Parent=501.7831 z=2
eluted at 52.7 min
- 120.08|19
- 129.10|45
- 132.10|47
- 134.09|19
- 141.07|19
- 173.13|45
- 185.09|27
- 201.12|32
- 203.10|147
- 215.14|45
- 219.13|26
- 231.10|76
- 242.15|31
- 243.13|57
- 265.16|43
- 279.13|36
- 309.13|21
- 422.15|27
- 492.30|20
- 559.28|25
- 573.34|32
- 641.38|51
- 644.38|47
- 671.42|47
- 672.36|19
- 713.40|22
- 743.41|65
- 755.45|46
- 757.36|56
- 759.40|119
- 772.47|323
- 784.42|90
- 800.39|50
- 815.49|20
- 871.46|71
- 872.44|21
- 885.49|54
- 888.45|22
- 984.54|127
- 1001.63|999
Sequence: TETARIAQL
How sure: 99%
Chemical formula: C42H75N13O15 | Calculated monoisotopic mass: 1001.5506 Da | Bonds covered: 6 of 8 | Protein: Tudor domain-containing protein 7 (TDRD7, Q8NHU6) | Location: 78-86 | Protein's organism: Homo sapiens
Assigned peaks: 772.47 y(7), 203.10 a(2), 231.10 b(2), 871.46 b(8), 743.41 b(7), 243.13 y(2)-NH3, 132.10 y(1), 671.42 y(6), 644.38 a(6), 755.45 y(7)-NH3, 242.15 y(2)-H2O, 559.28 b(5), 672.36 b(6)

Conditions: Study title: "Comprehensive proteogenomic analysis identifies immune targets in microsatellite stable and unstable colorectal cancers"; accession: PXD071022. Sample origin: Homo sapiens. Conditions of this sample: material: primary tumor tissue (colon); clinical group: colorectal adenocarcinoma; extract: HLA class I peptides (W6/32 immunoprecipitation). Sample preparation did not include digestion with a protease. Instrument: Orbitrap Ascend.